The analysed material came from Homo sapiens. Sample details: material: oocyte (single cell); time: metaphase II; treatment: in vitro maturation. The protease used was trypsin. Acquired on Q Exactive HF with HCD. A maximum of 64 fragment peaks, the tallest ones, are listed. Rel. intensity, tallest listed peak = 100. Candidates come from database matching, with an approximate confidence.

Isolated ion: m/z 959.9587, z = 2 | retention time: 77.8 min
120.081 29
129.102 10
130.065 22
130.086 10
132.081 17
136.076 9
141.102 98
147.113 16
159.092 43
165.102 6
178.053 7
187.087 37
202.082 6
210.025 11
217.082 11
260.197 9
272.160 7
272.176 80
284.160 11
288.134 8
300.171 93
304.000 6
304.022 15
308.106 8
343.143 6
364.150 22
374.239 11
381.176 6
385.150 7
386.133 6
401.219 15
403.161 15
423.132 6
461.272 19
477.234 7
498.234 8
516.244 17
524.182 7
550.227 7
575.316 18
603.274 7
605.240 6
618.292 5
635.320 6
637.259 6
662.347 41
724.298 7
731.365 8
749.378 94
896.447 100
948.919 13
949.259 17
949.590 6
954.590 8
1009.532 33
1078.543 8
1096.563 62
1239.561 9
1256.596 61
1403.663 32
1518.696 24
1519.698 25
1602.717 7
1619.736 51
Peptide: LWTDFC[Carbamidomethyl]SLFSSNSNLK, probability 99%
Modifications: carbamidomethylation on C6 | Monoisotopic mass: 1917.8931 Da | Precursor error: +5.1 ppm | Intensity explained: 75% | Bonds covered: 14 of 15 | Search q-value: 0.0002 | Protein: NACHT, LRR and PYD domains-containing protein 7 (NLRP7, Q8WX94) | Protein positions: 663-678 | Precursor neutral mass: 1917.903 Da | Stretches of unproven order: L1-W2
Fragment ions:
120.081 29 F immonium
129.102 10 y1-H2O
130.065 22 n/a
130.086 10 y1-NH3
132.081 17 n/a
136.076 9 n/a
141.102 98 n/a
147.113 16 y1
159.092 43 W immonium
165.102 6 n/a
178.053 7 n/a
187.087 37 n/a
202.082 6 int. SN
210.025 11 n/a
217.082 11 int. TD
260.197 9 y2
272.160 7 n/a
272.176 80 a2
284.160 11 n/a
288.134 8 int. WT
300.171 93 b2
304.000 6 n/a
304.022 15 n/a
308.106 8 int. FC[Carbamidomethyl]
343.143 6 n/a
364.150 22 int. TDF
374.239 11 y3
381.176 6 n/a
385.150 7 int. WTD-H2O
386.133 6 n/a
401.219 15 b3
403.161 15 int. WTD
423.132 6 int. DFC[Carbamidomethyl]
461.272 19 y4
477.234 7 n/a
498.234 8 b4-H2O
516.244 17 b4
524.182 7 int. TDFC[Carbamidomethyl]
550.227 7 int. WTDF
575.316 18 y5
603.274 7 n/a
605.240 6 n/a
618.292 5 n/a
635.320 6 n/a
637.259 6 n/a
662.347 41 y6
724.298 7 n/a
731.365 8 y7-H2O
749.378 94 y7
896.447 100 y8
948.919 13 n/a
949.259 17 n/a
949.590 6 n/a
954.590 8 n/a
1009.532 33 y9
1078.543 8 y10-H2O
1096.563 62 y10
1239.561 9 b10-H2O
1256.596 61 y11
1403.663 32 y12
1518.696 24 y13
1519.698 25 y13 isotope
1602.717 7 y14-NH3
1619.736 51 y14